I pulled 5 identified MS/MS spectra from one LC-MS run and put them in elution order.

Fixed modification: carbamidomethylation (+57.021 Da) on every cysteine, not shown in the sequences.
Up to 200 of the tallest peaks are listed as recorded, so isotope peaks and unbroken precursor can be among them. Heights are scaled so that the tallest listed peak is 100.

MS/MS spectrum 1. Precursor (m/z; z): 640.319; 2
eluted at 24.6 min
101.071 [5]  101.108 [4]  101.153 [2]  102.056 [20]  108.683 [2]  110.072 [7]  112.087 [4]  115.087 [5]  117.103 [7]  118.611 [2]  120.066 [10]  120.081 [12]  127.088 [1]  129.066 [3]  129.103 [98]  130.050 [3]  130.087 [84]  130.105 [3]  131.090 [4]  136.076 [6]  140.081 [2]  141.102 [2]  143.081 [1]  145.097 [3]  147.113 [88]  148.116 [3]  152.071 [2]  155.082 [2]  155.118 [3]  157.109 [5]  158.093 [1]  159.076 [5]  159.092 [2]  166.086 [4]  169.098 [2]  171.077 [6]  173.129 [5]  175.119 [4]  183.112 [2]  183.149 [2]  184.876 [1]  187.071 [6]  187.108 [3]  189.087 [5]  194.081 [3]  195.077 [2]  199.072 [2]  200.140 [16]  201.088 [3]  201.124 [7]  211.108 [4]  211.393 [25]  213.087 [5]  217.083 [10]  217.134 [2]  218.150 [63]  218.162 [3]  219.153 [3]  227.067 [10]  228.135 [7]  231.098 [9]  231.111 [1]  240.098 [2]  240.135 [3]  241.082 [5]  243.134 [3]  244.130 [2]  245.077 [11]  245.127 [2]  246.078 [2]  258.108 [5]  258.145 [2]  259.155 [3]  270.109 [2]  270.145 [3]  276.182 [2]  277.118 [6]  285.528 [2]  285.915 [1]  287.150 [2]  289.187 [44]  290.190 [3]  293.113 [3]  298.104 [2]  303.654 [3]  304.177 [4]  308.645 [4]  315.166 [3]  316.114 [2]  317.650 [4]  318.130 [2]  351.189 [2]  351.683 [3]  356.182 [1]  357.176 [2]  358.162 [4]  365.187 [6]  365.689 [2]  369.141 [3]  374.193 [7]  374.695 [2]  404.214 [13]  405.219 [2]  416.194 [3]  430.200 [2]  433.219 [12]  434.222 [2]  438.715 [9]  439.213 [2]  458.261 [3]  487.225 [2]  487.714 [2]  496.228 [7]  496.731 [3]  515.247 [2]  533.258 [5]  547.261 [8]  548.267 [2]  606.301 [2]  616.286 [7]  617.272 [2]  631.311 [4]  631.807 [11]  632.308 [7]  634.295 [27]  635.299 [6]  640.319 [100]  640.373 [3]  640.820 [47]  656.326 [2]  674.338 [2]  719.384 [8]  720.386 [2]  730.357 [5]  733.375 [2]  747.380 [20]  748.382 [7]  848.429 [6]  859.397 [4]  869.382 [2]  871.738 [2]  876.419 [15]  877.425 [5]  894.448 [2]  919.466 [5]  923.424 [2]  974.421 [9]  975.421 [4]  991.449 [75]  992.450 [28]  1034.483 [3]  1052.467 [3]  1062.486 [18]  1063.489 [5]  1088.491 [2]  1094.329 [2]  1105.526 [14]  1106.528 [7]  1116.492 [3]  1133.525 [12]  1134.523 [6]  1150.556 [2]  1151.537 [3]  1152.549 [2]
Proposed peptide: RFENSLEDAAK (99%)
Formula: C54H86N16O20 | Share of listed intensity explained: 81% | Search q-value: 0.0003 | Measured neutral mass: 1278.623 Da
Explained peaks: imm. K (101.11), imm. E (102.06), imm. R-17 (112.09), internal AA-28 (115.09), imm. F (120.08), y1-18 (129.10), y1-17 (130.09), y1-18 13C (130.11), y1-17 13C (131.09), internal AA (143.08), y1 (147.11), y1 13C (148.12), internal DA-28 (159.08), internal DA (187.07), y2-18 (200.14), y2-17 (201.12), internal ED-28 (217.08), y2 (218.15), y2 13C (219.15), internal ED-18 (227.07), internal LE (243.13), internal ED (245.08), internal DAA (258.11), a2 (276.18), internal FE (277.12), b2-17 (287.15), y3 (289.19), y3 13C (290.19), internal EDA-18 (298.10), b2 (304.18), b5-18^2+ (308.65), internal NSL (315.17), internal EDA (316.11), b5^2+ (317.65), internal LED (358.16), b6-18^2+ (365.19), b6-18^2+ 13C (365.69), b6^2+ (374.19), b6^2+ 13C (374.70), y4 (404.21), y4 13C (405.22), b3-17 (416.19), b7-17^2+ (430.20), b3 (433.22), b3 13C (434.22), b7^2+ (438.72), b7^2+ 13C (439.21), b8-18^2+ (487.23), b8-17^2+ (487.71), b8^2+ (496.23), b8^2+ 13C (496.73), y5-18 (515.25), y5 (533.26), b4 (547.26), b4 13C (548.27), a5 (606.30), b5-18 (616.29), b5-17 (617.27), precursor-18^2+ (631.31), precursor-17^2+ (631.81), precursor-17^2+ 13C (632.31), b5 (634.30), b5 13C (635.30), precursor^2+ (640.32), precursor^2+ 13C (640.82), a6 (719.38), a6 13C (720.39), b6-17 (730.36), y7 (733.38), b6 (747.38), b6 13C (748.38), a7 (848.43), b7-17 (859.40), b7 (876.42), b7 13C (877.43), b8-17 (974.42), b8-17 13C (975.42), b8 (991.45), b8 13C (992.45), b9 (1062.49), b9 13C (1063.49), y10-18 (1105.53), y10-18 13C (1106.53), b10-17 (1116.49), b10 (1133.53), b10 13C (1134.52)

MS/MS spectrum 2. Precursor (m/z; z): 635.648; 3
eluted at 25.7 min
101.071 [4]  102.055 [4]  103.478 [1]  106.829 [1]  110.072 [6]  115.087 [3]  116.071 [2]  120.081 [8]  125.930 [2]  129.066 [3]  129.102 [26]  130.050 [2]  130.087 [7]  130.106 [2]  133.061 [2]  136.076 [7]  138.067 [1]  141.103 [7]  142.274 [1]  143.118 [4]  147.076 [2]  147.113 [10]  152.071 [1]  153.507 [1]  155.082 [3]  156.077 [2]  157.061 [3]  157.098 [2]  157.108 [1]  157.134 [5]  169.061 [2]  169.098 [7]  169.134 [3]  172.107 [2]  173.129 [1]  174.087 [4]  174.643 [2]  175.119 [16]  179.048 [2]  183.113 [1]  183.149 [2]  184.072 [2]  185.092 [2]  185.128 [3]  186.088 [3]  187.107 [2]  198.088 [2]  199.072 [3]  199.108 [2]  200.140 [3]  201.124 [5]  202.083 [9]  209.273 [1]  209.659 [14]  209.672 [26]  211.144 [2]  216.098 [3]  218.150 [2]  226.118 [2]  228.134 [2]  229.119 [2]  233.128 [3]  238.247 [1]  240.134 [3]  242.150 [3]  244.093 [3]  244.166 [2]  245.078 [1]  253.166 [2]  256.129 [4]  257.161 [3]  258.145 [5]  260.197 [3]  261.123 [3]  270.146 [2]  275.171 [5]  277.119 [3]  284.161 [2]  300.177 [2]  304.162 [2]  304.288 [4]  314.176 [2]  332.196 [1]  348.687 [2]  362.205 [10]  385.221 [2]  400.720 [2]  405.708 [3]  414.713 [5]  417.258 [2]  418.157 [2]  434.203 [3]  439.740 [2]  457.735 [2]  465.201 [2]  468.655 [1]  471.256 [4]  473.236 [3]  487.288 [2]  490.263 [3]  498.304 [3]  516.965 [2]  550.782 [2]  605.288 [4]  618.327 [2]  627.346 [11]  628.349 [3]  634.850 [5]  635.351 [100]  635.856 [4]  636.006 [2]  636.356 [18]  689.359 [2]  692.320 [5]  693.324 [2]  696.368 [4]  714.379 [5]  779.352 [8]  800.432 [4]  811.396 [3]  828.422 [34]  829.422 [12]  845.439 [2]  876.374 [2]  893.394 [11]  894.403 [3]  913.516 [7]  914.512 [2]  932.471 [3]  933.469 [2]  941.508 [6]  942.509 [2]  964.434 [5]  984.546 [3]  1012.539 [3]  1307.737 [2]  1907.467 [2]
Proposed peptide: LRDLESNLANSSDQSQK (99%)
Formula: C76H129N25O32 | Share of listed intensity explained: 36% | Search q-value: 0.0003 | Measured neutral mass: 1903.922 Da
Explained peaks: imm. Q (101.07), imm. E (102.06), y1-18 (129.10), y1-17 (130.09), y1-18 13C (130.11), y1 (147.11), b2-17 (253.17), y2-18 (257.16), y2-17 (258.15), y2 (275.17), b5^2+ (314.18), b6-18^2+ (348.69), y3 (362.21), b3 (385.22), b7-18^2+ (405.71), b7^2+ (414.71), internal SSDQ (418.16), b8^2+ (471.26), y4-17 (473.24), y4 (490.26), b4 (498.30), y5 (605.29), b5 (627.35), b5 13C (628.35), y6 (692.32), y6 13C (693.32), b6-18 (696.37), b6 (714.38), y7 (779.35), b7-17 (811.40), b7 (828.42), b7 13C (829.42), y8-17 (876.37), y8 (893.39), y8 13C (894.40), b8 (941.51), b8 13C (942.51), y9 (964.43), a9 (984.55), b9 (1012.54)

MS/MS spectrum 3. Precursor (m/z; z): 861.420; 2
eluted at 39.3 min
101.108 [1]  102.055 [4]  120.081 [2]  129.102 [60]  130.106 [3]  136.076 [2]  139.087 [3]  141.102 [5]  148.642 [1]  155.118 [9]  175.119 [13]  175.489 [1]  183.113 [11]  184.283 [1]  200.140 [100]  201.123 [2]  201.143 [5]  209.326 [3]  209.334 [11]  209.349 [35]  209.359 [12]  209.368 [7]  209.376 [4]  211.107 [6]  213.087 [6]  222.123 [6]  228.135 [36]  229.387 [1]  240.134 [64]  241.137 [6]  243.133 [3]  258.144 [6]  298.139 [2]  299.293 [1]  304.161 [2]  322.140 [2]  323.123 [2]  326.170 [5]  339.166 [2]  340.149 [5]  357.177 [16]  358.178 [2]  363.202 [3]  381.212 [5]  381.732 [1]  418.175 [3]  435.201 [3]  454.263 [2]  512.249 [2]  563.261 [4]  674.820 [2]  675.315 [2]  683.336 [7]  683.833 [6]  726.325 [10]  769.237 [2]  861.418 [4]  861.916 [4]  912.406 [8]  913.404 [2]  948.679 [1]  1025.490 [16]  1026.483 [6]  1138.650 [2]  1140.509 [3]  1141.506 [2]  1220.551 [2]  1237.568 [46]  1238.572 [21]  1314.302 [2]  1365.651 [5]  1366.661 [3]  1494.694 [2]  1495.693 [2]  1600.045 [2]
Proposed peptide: NIEKPDLWYQMER (99%)
Formula: C77H116N20O23S | Share of listed intensity explained: 68% | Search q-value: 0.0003 | Measured neutral mass: 1720.825 Da
Explained peaks: imm. K (101.11), imm. E (102.06), imm. Y (136.08), y1 (175.12), a2 (200.14), a2 13C (201.14), b2-17 (211.11), internal PD (213.09), b2 (228.14), internal EK-18 (240.13), internal EK-18 13C (241.14), internal IE (243.13), internal EK (258.14), y2 (304.16), internal PDL (326.17), b3-18 (339.17), b3-17 (340.15), b3 (357.18), b3 13C (358.18), y3-17 (418.18), y3 (435.20), internal KPDL (454.26), internal PDLW (512.25), y4 (563.26), y10-17^2+ (674.82), internal PDLWY (675.32), y10^2+ (683.34), y10^2+ 13C (683.83), y5 (726.33), precursor^2+ (861.42), precursor^2+ 13C (861.92), y6 (912.41), y6 13C (913.40), y7 (1025.49), y8 (1140.51), y8 13C (1141.51), y9-17 (1220.55), y9 (1237.57), y9 13C (1238.57), y10 (1365.65), y10 13C (1366.66), y11 (1494.69), y11 13C (1495.69)

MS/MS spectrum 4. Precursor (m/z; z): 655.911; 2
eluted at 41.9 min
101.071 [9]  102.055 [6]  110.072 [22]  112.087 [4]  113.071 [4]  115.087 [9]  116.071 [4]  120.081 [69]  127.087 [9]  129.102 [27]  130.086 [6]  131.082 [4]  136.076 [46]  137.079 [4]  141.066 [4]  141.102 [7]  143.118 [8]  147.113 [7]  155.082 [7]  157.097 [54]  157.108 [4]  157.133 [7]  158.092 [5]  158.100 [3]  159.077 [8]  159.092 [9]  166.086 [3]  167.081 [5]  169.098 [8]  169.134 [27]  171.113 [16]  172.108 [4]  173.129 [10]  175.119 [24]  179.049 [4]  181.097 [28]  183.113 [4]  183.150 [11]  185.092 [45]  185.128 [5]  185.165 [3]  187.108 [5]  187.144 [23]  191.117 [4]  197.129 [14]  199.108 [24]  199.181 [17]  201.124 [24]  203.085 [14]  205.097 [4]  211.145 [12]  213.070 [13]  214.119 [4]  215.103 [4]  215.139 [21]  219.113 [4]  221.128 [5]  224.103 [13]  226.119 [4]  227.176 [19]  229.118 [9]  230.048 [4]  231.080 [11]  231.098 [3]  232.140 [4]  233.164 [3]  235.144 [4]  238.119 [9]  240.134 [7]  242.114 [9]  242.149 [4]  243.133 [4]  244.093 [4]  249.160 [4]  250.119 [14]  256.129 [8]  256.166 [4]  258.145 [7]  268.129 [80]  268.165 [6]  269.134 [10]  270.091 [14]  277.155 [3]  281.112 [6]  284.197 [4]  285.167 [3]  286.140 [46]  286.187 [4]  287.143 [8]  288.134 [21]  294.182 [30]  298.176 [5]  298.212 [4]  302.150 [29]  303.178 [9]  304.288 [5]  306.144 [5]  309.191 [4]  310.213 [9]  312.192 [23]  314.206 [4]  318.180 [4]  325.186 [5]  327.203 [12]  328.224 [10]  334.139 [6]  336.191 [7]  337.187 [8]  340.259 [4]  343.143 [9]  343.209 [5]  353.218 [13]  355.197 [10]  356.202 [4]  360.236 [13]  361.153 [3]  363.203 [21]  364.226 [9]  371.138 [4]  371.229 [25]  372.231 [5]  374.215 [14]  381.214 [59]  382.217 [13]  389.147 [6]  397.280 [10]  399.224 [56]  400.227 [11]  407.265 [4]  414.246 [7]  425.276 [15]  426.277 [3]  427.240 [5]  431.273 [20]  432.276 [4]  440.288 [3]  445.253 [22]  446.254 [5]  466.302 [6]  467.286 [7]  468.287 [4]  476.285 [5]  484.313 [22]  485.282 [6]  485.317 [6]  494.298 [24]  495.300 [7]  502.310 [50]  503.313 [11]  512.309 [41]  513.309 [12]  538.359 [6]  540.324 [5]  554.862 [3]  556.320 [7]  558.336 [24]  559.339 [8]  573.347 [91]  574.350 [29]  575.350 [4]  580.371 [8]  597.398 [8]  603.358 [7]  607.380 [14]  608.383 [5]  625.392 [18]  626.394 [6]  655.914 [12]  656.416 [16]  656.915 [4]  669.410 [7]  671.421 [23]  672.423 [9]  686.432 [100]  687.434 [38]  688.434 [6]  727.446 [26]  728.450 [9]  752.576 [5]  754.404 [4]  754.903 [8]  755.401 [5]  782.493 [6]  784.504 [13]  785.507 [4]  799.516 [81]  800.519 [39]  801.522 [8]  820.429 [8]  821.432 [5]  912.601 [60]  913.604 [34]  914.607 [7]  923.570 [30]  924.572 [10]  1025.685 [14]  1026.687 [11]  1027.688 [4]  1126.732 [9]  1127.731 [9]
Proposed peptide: SPTLLLLAAAGRK (99%)
Formula: C59H107N17O16 | Share of listed intensity explained: 61% | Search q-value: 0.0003 | Measured neutral mass: 1309.807 Da
Explained peaks: imm. R-17 (112.09), y1-18 (129.10), y1-17 (130.09), y1 (147.11), a2 (157.10), internal LA-28 (157.13), b2-18 (167.08), internal PT-28 (171.11), internal PT-18 (181.10), b2 (185.09), internal LA (185.13), internal TL-28 (187.14), internal TL-18 (197.13), internal PT (199.11), internal LL-28 (199.18), internal AAA (214.12), internal TL (215.14), internal LL (227.18), internal LAA (256.17), a3 (258.15), b3-18 (268.13), b3-18 13C (269.13), internal AGR (285.17), b3 (286.14), y2-17 (286.19), b3 13C (287.14), internal PTL-18 (294.18), internal LLA (298.21), internal TLL-18 (310.21), internal PTL (312.19), internal LAAA (327.20), internal TLL (328.22), internal LLL (340.26), y3-17 (343.21), internal AAGR (356.20), y3 (360.24), a4 (371.23), a4 13C (372.23), b4-18 (381.21), b4-18 13C (382.22), b4 (399.22), b4 13C (400.23), y4-17 (414.25), internal PTLL (425.28), internal PTLL 13C (426.28), y4 (431.27), y4 13C (432.28), a5 (484.31), y5-17 (485.28), a5 13C (485.32), b5-18 (494.30), b5-18 13C (495.30), y5 (502.31), y5 13C (503.31), b5 (512.31), b5 13C (513.31), internal PTLLL (538.36), y11-18^2+ (554.86), y6-17 (556.32), y6 (573.35), y6 13C (574.35), y6 13C2 (575.35), a6 (597.40), b6-18 (607.38), b6-18 13C (608.38), b6 (625.39), b6 13C (626.39), precursor^2+ (655.91), precursor^2+ 13C (656.42), precursor^2+ 13C2 (656.92), y7-17 (669.41), y7 (686.43), y7 13C (687.43), y7 13C2 (688.43), y8-17 (782.49), y8 (799.52), y8 13C (800.52), y8 13C2 (801.52), y9 (912.60), y9 13C (913.60), y9 13C2 (914.61), y10 (1025.69), y10 13C (1026.69), y10 13C2 (1027.69), y11 (1126.73), y11 13C (1127.73)

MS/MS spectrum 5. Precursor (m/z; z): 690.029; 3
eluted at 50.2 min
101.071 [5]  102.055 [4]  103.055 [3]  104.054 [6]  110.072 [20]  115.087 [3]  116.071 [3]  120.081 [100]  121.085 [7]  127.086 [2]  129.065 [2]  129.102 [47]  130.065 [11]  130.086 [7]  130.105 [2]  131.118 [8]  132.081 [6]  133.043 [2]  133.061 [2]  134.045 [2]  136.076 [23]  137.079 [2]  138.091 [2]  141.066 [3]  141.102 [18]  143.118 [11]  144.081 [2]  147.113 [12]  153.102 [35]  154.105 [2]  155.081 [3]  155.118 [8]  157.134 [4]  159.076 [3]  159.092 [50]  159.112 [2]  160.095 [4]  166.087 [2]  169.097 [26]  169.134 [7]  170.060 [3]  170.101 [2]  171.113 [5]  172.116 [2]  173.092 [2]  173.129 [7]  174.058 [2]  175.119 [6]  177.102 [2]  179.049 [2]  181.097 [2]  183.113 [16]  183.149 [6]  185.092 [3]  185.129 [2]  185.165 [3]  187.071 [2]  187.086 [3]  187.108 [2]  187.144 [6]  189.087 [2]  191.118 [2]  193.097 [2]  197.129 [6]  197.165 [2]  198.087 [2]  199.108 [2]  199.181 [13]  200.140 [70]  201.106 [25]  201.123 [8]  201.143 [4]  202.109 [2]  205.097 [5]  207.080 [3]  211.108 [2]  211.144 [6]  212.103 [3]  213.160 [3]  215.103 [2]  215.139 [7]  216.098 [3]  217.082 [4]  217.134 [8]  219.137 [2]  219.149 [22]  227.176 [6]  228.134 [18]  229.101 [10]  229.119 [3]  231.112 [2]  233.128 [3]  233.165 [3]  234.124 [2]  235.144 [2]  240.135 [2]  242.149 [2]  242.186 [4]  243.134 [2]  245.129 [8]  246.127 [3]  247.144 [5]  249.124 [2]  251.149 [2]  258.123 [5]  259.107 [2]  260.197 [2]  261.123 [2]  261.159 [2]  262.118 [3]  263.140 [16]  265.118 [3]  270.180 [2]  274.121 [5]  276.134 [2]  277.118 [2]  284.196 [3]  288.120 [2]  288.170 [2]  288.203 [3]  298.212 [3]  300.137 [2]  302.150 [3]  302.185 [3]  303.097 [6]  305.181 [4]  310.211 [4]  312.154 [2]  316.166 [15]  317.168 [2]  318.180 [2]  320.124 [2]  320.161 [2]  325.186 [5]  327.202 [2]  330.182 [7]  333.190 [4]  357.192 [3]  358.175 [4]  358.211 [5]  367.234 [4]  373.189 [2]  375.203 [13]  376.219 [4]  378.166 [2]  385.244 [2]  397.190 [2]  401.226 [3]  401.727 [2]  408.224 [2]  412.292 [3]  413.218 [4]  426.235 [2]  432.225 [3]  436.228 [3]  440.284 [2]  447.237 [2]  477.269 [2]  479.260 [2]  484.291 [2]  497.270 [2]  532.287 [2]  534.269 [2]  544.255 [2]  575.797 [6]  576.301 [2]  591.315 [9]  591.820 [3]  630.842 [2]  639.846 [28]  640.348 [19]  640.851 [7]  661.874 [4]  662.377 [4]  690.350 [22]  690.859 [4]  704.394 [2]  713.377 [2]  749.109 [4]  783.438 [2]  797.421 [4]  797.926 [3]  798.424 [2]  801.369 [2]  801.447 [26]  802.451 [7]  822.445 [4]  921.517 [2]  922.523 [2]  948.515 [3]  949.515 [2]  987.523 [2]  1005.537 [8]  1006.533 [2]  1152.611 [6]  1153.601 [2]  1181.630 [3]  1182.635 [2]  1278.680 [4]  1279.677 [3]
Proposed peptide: FVPMPAFPPYVYNRLEK (90%)
Formula: C101H146N22O23S | Share of listed intensity explained: 31% | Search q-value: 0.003 | Measured neutral mass: 2067.065 Da
Explained peaks: imm. E (102.06), imm. M (104.05), imm. F (120.08), imm. F 13C (121.09), y1-18 (129.10), y2-17^2+ (130.07), y1-17 (130.09), y1-18 13C (130.11), imm. Y (136.08), imm. Y 13C (137.08), y1 (147.11), a2 (219.15), b2 (247.14), internal MPA (300.14), internal PAF (316.17), internal PAF 13C (317.17), internal PPY (358.18), internal PMPA (397.19), internal PAFP (413.22), internal PMPAF (544.26), y9^2+ (591.32), y9^2+ 13C (591.82), y10-18^2+ (630.84), y10^2+ (639.85), y10^2+ 13C (640.35), y10^2+ 13C2 (640.85), y11^2+ (713.38), y13^2+ (797.42), y13^2+ 13C (797.93), y13^2+ 13C2 (798.42), y6 (822.45), y7 (921.52), y7 13C (922.52), y9 (1181.63), y9 13C (1182.64), y10 (1278.68), y10 13C (1279.68)
Probably co-isolated: NLFGFPLNTAGTK (2+, m/z 690.37): b2 (228.13), y3 (305.18), b3 (375.20), y4 (376.22), b4 (432.23), y5 (477.27), y7 (704.39), y8 (801.45), y9 (948.52), y10 (1005.54)

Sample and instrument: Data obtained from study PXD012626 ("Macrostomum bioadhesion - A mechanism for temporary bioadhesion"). The sample was taken from Macrostomum lignano. Sample details: strain: DV1. Proteins were cut into peptides with trypsin. The spectra come from Q Exactive, and fragmentation was by HCD.